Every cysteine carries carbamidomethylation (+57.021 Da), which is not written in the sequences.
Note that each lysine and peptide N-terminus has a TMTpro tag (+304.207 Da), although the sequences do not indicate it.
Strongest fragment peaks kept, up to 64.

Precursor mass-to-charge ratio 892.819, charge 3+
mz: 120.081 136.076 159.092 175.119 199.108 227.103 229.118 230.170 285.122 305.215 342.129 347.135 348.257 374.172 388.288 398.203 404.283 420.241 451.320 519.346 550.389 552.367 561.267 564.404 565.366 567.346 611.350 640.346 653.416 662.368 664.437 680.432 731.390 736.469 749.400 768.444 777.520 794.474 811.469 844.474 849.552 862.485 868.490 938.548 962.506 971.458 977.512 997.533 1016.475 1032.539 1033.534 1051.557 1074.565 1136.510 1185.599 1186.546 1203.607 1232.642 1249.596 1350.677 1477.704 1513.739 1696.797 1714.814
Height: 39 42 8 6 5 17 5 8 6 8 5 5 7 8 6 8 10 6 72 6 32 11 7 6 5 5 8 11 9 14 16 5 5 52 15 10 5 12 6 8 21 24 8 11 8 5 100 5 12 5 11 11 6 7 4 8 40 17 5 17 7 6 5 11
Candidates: {"DLESIDPEFYNSLIWVK": "99%"}
Modified residues: only the fixed ones
Elemental formula: C113[13C]14H192N22[15N]4O36
Theoretical neutral mass: 2675.4344 Da
Explained intensity: 66%
From protein: E3 ubiquitin-protein ligase (Itch, A0A0G2K9T1)
Position in protein: 637-653
Organism: Rattus norvegicus
Observed mass: 2675.435 Da
Order taken from the database: L2-E3, N11-S12
Annotated peaks:
| m/z | ion |
|---|---|
| 977.512 | b_6 |
| 451.320 | y_1 |
| 736.469 | y_3 |
| 136.076 | imm Y |
| 1203.607 | b_8 |
| 120.081 | imm F |
| 550.389 | y_2 |
| 862.485 | b_5 |
| 849.552 | y_4 |
| 1350.677 | b_9 |
| 227.103 | internal PE |
| 749.400 | b_4 |
| 662.368 | b_3 |
| 1714.814 | b_12 |
| 305.215 | whole tag |
| 159.092 | imm W |
| 844.474 | b_5-H2O |
| 374.172 | internal PEF |
| 1074.565 | b_7 |
| 1513.739 | b_10 |
| 420.241 | b_1 |
| 731.390 | b_4-H2O |
| 342.129 | internal DPE |
| 199.108 | internal PE-CO |
| 229.118 | internal ID |
| 1696.797 | b_12-H2O |
| 1185.599 | b_8-H2O |
Likely co-fragmented peptide: FLVLDEADGLLSQGYSDFINR (3+, m/z 892.80): y_1 175.119, b_2 565.366, b_3 664.437, b_4 777.520, y_8 971.458, y_10 1186.546

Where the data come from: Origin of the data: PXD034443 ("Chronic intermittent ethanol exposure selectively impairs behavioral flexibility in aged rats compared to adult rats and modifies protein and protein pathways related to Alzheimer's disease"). Sample origin: Rattus norvegicus. The sample: material: hippocampus; time: young adult (8 weeks old at start); tmt mix: ethanol gavage and water gavage rats; fraction: 4. Protease: trypsin. Data acquired on Q Exactive HF.